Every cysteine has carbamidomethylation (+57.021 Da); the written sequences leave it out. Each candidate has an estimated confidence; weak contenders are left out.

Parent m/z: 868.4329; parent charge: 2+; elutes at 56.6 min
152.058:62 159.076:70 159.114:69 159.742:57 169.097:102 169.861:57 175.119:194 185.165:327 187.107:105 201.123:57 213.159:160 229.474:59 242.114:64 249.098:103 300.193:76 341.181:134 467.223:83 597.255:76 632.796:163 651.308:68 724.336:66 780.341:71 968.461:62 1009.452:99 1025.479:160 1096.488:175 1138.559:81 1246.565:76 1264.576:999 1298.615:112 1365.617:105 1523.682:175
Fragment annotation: 1264.576 (y(11)); 185.165 (a(2)); 175.119 (y(1)); 1523.682 (y(14)); 1096.488 (y(9)); 632.796 (y(11)++); 213.159 (b(2)); 341.181 (internal ATPA); 1365.617 (y(12)); 169.097 (internal PA); 1009.452 (y(8)); 300.193 (b(3)); 1246.565 (y(11)-H2O); 780.341 (y(6)); 159.076 (internal SA); 651.308 (y(5)); 201.123 (internal IS)
Peptide matches:
1. VISATPASTQEEAFER, probability 0.90
Modified residues: none
Elemental formula: C74H118N20O28
Calculated mass: 1734.8424 Da
Bond coverage: 9 of 15
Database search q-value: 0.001
Species: Cupriavidus metallidurans
Neutral mass: 1734.851 Da

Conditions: The sample was sourced from Cupriavidus metallidurans CH34. Conditions of this sample: medium: Tris-buffered mineral salt medium with sodium gluconate. The peptides result from digestion with trypsin. Instrument and fragmentation method: Orbitrap Exploris 480, HCD.